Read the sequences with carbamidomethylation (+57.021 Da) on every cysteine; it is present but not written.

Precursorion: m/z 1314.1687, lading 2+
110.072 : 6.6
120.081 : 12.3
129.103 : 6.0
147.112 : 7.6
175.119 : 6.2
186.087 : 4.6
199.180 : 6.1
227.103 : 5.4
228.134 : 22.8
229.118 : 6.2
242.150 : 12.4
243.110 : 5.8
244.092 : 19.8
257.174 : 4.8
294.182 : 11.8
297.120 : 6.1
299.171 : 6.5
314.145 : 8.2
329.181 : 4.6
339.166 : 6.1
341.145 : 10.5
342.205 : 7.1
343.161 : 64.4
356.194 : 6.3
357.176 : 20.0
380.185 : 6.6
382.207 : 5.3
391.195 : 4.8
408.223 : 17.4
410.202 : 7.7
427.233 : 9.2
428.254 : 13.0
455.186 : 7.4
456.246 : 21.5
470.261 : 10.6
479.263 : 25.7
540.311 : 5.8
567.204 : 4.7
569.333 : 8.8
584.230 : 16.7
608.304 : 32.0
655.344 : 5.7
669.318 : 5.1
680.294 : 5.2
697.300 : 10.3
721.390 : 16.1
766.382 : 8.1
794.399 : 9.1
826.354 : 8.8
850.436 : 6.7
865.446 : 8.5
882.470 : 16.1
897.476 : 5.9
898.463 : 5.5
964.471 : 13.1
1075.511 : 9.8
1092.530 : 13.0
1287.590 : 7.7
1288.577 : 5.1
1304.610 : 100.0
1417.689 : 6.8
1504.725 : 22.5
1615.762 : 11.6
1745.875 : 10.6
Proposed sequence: VQDILQNALQSLPDQNEIEANFK - 0.99
Calculated mass: 2626.3239 Da
Organism: Spodoptera frugiperda
Observed mass: 2626.323 Da
Residues whose order the peaks leave open: V1-Q2, Q6-A8, L9-Q10, P13-D14
Annotated peaks: y11 1304.610 | b3 343.161 | y5 608.304 | y4 479.263 | b2 228.134 | y13 1504.725 | b4 456.246 | internal QDI 357.176 | internal QD 244.092 | y3 408.223 | internal PDQNE 584.230 | y6 721.390 | b8 882.470 | y8 964.471 | y9 1092.530 | internal LQ 242.150 | Imm-F 120.081 | y2 294.182 | y14-NH3 1615.762 | internal QDIL 470.261 | y15 1745.875 | internal PDQ 341.145 | y9-NH3 1075.511 | internal LQNA 427.233 | b7-NH3 794.399 | b5 569.333 | b8-NH3 865.446 | internal QNA 314.145 | y11-NH3 1287.590 | y1 147.112 | internal PDQN 455.186 | internal DIL 342.205 | y12 1417.689 | y7 850.436 | internal NAL 299.171 | internal LQN 356.194 | internal DI 229.118 | y1-H2O 129.103 | internal QN 243.110 | y3-NH3 391.195 | internal NA 186.087 | internal LQS 329.181

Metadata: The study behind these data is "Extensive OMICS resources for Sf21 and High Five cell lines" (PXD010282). The study's record names Spodoptera frugiperda and Trichoplusia ni. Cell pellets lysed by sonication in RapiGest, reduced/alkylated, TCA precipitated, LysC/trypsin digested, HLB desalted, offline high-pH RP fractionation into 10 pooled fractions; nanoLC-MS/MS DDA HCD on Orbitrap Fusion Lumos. Conditions of this sample: strain: Sf21; material: cells; extract: tryptic peptides, high pH reversed-phase prefractionated; method: MaxQuant Andromeda peak list, HCD FTMS. Digest: trypsin. The peak lists were processed by MaxQuant, which moves fragments of known charge to their 1+ m/z.